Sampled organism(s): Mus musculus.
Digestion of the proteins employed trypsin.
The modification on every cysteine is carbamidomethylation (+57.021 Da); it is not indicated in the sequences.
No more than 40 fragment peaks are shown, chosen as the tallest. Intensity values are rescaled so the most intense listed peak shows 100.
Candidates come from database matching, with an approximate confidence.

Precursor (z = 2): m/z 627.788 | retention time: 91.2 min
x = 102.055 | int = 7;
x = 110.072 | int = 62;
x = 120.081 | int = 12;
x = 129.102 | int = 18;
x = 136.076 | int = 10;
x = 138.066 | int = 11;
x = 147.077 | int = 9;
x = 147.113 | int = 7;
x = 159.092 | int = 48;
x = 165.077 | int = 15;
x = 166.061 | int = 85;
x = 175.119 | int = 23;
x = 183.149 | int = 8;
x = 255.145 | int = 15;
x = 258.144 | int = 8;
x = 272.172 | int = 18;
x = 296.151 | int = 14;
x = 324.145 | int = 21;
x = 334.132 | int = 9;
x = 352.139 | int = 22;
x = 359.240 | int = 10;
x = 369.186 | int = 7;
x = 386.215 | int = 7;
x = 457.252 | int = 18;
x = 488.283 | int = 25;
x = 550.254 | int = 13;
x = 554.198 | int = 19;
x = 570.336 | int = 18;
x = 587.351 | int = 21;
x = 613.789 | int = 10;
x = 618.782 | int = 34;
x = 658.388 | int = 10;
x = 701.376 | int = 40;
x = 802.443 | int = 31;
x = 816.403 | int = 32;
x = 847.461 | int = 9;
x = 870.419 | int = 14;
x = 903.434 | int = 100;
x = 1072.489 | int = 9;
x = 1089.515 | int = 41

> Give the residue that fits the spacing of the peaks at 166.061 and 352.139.
Gap: 186.078 | Match: tryptophan (W) | Residue mass: 186.079

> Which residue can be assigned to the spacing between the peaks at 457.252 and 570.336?
The gap comes to 113.084. The residue that fits is leucine or isoleucine (L/I), residue mass 113.084.

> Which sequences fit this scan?
#1 (fo)-HWSDMLANPR [fairly high, 90%]

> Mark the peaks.
110.072 [immonium H], 138.066 [a1+], 159.092 [immonium W], 166.061 [b1+], 175.119 [y1+], 255.145 [y2-NH3+], 272.172 [y2+], 324.145 [a2+], 334.132 [b2-H2O+], 352.139 [b2+], 369.186 [y3-NH3+], 386.215 [y3+], 457.252 [y4+], 554.198 [b4+], 570.336 [y5+], 618.782 [p-H2O++], 701.376 [y6+], 816.403 [y7+], 903.434 [y8+], 1072.489 [y9-NH3+], 1089.515 [y9+]

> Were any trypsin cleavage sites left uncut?
No missed cleavages.

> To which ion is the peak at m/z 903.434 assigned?
mz=903.434; ion=y8+; description=the last 8 residues (SDMLANPR), charge 1+